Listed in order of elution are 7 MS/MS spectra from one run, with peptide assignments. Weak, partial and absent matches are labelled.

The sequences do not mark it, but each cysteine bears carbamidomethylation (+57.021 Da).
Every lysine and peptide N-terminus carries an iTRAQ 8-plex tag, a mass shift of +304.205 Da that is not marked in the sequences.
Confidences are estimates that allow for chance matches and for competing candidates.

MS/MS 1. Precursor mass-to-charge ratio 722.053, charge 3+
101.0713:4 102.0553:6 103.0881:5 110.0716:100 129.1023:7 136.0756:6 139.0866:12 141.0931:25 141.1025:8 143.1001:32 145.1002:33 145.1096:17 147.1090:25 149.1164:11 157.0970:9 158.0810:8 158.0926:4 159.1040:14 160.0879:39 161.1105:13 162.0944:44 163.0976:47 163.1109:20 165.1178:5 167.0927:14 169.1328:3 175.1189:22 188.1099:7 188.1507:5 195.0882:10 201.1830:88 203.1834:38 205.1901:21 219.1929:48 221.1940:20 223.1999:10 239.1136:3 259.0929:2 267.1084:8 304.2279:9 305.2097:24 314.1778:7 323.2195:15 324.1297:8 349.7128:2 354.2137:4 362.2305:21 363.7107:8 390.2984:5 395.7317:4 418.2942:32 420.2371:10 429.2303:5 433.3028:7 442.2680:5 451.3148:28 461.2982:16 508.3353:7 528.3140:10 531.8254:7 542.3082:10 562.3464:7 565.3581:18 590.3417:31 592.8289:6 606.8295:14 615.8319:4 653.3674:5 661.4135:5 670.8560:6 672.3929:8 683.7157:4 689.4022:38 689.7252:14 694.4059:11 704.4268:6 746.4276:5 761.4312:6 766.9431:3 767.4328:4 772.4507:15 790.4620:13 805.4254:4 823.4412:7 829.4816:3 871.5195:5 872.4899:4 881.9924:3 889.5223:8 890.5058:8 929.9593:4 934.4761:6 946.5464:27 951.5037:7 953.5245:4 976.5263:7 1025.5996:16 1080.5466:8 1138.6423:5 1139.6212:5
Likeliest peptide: GVEVTVGHEQEEGGK at M+1
Conf.: very high, 99%
Mods: only the fixed ones
Elemental formula: C78[13C]14H151N25[15N]2O32
Bonds covered: 14 of 14
Marked peaks: imm. H 110.0716 | b4 689.4022 | b3 590.3417 | y1 451.3148 | b7 946.5464 | whole tag 305.2097 | b1 362.2305 | y3 565.3581 | b2 461.2982 | b5-H2O 772.4507 | b9^2+ 606.8295 | b5 790.4620 | y4 694.4059 | b8^2+ 542.3082 | b6 889.5223 | y7 1080.5466 | GHE internal 324.1297 | y5 823.4412 | a2 433.3028 | y2 508.3353 | y6 951.5037 | a3 562.3464 | b10^2+ 670.8560 | imm. E 102.0553 | y6-NH3 934.4761 | b6-H2O 871.5195 | a4 661.4135 | VEVT internal 429.2303 | y5-H2O 805.4254 | imm. Q 101.0713

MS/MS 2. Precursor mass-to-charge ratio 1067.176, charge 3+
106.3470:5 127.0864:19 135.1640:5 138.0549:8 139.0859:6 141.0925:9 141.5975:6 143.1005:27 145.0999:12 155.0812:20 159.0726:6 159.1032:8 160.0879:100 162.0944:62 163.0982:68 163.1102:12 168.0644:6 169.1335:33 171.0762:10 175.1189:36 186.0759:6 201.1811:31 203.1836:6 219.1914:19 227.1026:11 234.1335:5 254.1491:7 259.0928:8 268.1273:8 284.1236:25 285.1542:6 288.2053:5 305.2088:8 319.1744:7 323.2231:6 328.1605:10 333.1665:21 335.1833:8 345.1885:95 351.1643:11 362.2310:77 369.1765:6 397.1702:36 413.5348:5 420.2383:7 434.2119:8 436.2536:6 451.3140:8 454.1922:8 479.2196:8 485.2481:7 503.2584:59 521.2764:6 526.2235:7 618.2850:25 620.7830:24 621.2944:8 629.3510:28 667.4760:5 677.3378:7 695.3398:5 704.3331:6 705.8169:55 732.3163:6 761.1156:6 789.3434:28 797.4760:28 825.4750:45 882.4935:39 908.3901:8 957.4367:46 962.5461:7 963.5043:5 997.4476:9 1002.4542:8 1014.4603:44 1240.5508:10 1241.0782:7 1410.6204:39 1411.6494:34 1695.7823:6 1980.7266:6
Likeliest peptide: GPP[Oxidation]GPVGP[Oxidation]PGSNGPVGEP[Oxidation]GPEGPAGNDGTP[Oxidation]GR
Conf.: very low, 20%
Could also be: GP[Oxidation]PGPVGPP[Oxidation]GSNGPVGEP[Oxidation]GPEGPAGNDGTP[Oxidation]GR (very low, 20%); other (low, 60%)
Marked peaks (best match): y3 345.1885 | b1 362.2310 | y5 503.2584 | y15^2+ 705.8169 | y10 957.4367 | b6 825.4750 | y11 1014.4603 | b7 882.4935 | y15 1410.6204 | y1 175.1189 | EP[Oxidation]GP internal 397.1702 | a6 797.4760 | b4 629.3510 | y8 789.3434 | y6 618.2850 | GPE internal 284.1236 | y13^2+ 620.7830 | GP internal 155.0812 | GP-CO internal 127.0864 | PE internal 227.1026 | P[Oxidation]G internal 171.0762 | y13 1240.5508 | y3-NH3 328.1605 | y11-NH3 997.4476 | PP[Oxidation]G internal 268.1273 | P[Oxidation]GPEG internal 454.1922 | y10^2+ 479.2196 | GPV internal 254.1491 | y5-H2O 485.2481 | P[Oxidation]PGSNG internal 526.2235 | y7 732.3163 | y18 1695.7823

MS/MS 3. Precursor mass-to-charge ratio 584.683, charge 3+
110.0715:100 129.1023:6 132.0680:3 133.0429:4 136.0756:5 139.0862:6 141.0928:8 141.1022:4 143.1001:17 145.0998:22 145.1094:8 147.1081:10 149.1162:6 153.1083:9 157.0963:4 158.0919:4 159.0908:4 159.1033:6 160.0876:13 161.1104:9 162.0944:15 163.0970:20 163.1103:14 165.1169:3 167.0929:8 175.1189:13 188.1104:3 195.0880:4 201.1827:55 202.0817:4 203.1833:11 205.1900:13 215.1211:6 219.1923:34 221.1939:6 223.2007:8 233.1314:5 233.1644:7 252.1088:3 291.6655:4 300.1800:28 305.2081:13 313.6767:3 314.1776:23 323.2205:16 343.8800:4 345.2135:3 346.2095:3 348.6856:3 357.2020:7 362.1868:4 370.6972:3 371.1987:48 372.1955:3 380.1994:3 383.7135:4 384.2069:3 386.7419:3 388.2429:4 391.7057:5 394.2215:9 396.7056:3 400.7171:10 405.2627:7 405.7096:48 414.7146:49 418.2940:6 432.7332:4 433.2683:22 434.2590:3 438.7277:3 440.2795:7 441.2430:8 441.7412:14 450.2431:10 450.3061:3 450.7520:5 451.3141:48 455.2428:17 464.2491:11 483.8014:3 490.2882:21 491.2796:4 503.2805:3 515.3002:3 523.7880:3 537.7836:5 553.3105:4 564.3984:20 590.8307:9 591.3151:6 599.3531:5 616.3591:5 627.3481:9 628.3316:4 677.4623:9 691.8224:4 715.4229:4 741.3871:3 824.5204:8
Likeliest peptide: QGHNSVFLIK at M+1
Conf.: very high, 99%
Mods: only the fixed ones
Elemental formula: C66[13C]14H131N21[15N]2O20
Bonds covered: 9 of 9
Marked peaks: imm. H 110.0715 | b5^2+ 414.7146 | b4^2+ 371.1987 | y1 451.3141 | b5-H2O^2+ 405.7096 | b3^2+ 314.1776 | b1 433.2683 | b2 490.2882 | y2 564.3984 | b6-H2O^2+ 455.2428 | whole tag 305.2081 | b6^2+ 464.2491 | b3 627.3481 | a3 599.3531 | b7^2+ 537.7836 | b4 741.3871

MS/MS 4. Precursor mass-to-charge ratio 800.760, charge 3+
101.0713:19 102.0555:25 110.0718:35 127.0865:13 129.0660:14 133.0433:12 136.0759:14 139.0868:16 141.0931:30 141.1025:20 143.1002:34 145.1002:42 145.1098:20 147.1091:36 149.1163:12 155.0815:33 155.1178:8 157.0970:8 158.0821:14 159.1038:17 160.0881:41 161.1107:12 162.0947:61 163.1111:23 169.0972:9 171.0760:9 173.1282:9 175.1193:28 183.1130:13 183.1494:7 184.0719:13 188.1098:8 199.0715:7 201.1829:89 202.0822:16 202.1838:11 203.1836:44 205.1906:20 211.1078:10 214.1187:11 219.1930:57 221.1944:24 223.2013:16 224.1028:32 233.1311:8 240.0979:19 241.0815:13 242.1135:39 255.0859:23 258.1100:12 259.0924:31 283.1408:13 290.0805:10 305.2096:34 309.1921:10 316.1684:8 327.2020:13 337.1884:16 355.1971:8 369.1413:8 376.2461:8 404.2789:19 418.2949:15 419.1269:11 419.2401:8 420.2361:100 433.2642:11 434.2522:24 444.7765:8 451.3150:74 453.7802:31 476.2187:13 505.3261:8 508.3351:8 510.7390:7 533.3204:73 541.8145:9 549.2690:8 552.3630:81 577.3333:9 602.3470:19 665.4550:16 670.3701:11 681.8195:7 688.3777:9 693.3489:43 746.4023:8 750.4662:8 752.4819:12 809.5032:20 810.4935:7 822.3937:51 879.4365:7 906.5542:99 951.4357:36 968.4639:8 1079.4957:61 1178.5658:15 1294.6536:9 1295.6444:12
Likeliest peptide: DICEEQVNSLPGSITK at M+2
Conf.: moderate, 80%
Could also be: DICEEQVN[Deamidated]SLPGSITK at M+1 (very low, 20%)
Marked peaks (best match): b1 420.2361 | y6 906.5542 | y2 552.3630 | y1 451.3150 | b2 533.3204 | b6 1079.4957 | b4 822.3937 | b3 693.3489 | PGS internal 242.1135 | b5 951.4357 | whole tag 305.2096 | PGS-H2O internal 224.1028 | y6^2+ 453.7802 | imm. E 102.0555 | y5 809.5032 | imm. Q 101.0713 | y9-NH3^2+ 602.3470 | y3 665.4550 | b7 1178.5658 | imm. C(cam) 133.0433 | y4 752.4819 | a2 505.3261 | SLPG internal 355.1971 | y6-H2O^2+ 444.7765

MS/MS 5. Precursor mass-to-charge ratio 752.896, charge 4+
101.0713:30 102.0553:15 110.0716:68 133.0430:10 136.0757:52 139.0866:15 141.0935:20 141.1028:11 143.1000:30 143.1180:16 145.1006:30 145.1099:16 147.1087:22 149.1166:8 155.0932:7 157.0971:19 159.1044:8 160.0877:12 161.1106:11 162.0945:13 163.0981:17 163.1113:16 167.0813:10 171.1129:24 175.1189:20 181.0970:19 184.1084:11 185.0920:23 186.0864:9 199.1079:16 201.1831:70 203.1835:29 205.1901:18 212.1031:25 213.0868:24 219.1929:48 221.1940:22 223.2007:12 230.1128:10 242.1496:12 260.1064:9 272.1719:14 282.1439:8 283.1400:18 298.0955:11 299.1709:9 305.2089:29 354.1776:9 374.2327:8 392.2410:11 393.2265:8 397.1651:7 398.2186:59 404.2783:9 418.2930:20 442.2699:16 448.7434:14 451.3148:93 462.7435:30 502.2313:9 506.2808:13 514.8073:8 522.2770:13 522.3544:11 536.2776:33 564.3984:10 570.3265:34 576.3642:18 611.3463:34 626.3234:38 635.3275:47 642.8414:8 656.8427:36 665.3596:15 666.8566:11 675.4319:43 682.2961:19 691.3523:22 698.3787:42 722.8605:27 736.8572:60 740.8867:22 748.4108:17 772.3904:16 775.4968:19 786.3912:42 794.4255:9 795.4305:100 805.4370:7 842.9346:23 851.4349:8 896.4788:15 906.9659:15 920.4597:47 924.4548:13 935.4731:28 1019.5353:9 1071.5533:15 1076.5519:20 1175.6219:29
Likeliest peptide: SNELGDVGVHCVLQGLQTPSCK at M+2
Conf.: very high, 98%
Mods: only the fixed ones
Elemental formula: C113[13C]14H212N36[15N]2O41S2
Bonds covered: 20 of 21
Marked peaks: y4 795.4305 | y1 451.3148 | imm. H 110.0716 | b11^2+ 736.8572 | y4^2+ 398.2186 | b3 635.3275 | b6 920.4597 | y3 698.3787 | b12^2+ 786.3912 | b10^2+ 656.8427 | y2 611.3463 | imm. Q 101.0713 | b9 1175.6219 | b15^2+ 935.4731 | b13^2+ 842.9346 | b8 1076.5519 | b4 748.4108 | y5 896.4788 | b14^2+ 906.9659 | imm. E 102.0553 | y5^2+ 448.7434 | b2 506.2808 | b1 392.2410 | imm. C(cam) 133.0430 | LQG internal 299.1709 | b7 1019.5353 | VGVH internal 393.2265 | VHC internal 397.1651 | b5 805.4370

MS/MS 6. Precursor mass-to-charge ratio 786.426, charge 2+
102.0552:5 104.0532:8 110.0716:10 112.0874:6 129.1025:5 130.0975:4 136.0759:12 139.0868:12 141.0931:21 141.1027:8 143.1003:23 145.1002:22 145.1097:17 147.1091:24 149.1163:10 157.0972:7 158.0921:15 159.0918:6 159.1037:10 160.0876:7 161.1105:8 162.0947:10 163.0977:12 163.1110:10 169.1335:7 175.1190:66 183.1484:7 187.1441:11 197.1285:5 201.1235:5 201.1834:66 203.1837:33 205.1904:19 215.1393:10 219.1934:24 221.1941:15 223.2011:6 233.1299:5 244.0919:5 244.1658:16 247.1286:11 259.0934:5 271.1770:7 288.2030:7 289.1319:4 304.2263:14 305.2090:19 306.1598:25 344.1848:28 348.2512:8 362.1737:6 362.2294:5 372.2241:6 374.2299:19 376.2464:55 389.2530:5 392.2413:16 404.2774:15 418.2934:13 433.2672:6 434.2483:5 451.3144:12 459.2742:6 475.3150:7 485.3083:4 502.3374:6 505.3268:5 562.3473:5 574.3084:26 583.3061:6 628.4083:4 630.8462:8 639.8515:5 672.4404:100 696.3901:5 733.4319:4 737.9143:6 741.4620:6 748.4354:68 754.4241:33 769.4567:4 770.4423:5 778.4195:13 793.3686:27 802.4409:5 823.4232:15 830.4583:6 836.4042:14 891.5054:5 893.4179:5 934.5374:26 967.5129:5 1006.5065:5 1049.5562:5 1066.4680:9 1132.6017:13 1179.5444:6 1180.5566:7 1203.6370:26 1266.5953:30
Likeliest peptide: AM[Oxidation]DFN[Deamidated]GILTIR
Conf.: very high, 99%
Mods: oxidation on M2 and deamidation on N5
Elemental formula: C62[13C]7H114N17[15N]O21S
Bonds covered: 8 of 10
Marked peaks: y6 672.4404 | y1 175.1190 | b1 376.2464 | precursor-CH4SO^2+ 754.4241 | y8 934.5374 | y1-NH3 158.0921 | b5-CH4SO 836.4042 | y10-CH4SO 1132.6017 | a1 348.2512 | imm. M 104.0532 | y2 288.2030 | y2-NH3 271.1770 | imm. R-NH3 112.0874 | y4 502.3374 | y3-NH3 372.2241 | y3 389.2530 | y9 1049.5562 | y7-NH3 770.4423 | y7-H2O 769.4567 | y4-NH3 485.3083

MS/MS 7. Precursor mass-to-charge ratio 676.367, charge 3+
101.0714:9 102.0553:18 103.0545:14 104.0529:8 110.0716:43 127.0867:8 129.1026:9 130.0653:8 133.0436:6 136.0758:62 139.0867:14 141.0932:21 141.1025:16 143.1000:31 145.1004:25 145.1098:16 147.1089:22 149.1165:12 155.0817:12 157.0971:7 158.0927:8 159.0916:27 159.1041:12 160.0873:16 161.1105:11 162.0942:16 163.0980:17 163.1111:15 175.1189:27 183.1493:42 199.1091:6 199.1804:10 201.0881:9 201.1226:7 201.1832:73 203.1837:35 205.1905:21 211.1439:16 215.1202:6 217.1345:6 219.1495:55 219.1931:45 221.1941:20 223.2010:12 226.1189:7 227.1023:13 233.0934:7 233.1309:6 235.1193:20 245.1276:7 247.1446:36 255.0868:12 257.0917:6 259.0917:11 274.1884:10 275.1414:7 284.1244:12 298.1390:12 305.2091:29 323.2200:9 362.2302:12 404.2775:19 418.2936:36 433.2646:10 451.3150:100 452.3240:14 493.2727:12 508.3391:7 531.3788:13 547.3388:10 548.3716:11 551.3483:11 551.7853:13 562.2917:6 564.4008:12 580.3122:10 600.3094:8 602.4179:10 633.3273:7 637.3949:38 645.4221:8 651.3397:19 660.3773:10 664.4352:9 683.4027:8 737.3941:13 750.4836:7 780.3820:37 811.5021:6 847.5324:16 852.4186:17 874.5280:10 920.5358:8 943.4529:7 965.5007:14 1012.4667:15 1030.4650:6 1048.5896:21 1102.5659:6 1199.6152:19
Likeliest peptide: GMSAEYSFPIWK at M+3
Conf.: very high, 99%
Mods: only the fixed ones
Elemental formula: C81[13C]14H142N20[15N]2O24S
Bonds covered: 11 of 11
Marked peaks: y1 451.3150 | imm. Y 136.0758 | y2 637.3949 | b5 780.3820 | whole tag 305.2091 | imm. W 159.0916 | b4 651.3397 | imm. E 102.0553 | y4 847.5324 | b7-H2O 1012.4667 | b2 493.2727 | b1 362.2302 | b3 580.3122 | imm. M 104.0529 | b6 943.4529 | b4-H2O 633.3273 | y3 750.4836 | b7 1030.4650 | b3-H2O 562.2917

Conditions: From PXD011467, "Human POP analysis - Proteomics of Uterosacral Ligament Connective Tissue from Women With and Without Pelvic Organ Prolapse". Taxon: Homo sapiens. Experimental condition: material: uterosacral ligament connective tissue. The digest was prepared with trypsin. What were the spectra measured on? Q Exactive.